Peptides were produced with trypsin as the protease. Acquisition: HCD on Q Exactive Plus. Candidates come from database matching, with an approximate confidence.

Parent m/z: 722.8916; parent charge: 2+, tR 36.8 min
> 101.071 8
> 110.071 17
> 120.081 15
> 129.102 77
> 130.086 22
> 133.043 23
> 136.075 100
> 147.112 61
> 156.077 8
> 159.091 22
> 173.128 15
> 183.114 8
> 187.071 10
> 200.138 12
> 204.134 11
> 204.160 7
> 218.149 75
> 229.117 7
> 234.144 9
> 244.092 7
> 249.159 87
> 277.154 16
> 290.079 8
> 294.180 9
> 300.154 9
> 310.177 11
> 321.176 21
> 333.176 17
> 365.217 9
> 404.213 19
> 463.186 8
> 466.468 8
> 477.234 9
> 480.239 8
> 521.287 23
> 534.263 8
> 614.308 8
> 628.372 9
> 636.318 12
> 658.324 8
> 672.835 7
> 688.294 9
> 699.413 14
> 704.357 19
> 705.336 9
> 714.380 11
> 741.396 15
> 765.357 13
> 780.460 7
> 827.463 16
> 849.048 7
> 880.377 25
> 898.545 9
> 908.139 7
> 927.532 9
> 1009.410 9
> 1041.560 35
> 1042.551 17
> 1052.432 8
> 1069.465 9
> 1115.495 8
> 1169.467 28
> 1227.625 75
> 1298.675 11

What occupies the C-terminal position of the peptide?
That is lysine (K).

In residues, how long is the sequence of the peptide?
14 residues long.

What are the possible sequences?
TVRATVAQVDADAK, 0.99

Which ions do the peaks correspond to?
{"y1-H2O": 129.102, "y2": 218.149, "b12": 1227.625, "y1": 147.112, "b10": 1041.560, "b10 2+": 521.287, "y1-NH3": 130.086, "y4": 404.213, "y3": 333.176, "b8": 827.463, "a2": 173.128, "b7": 699.413, "y2-H2O": 200.138, "b13": 1298.675, "p-NH3 2+": 714.380, "b6": 628.372, "immonium Q": 101.071, "b2-H2O": 183.114, "b12 2+": 614.308}

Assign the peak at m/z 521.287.
The peak at m/z 521.287 is assigned to b10 2+, which represents the first 10 residues (TVRATVAQVD), charge 2+.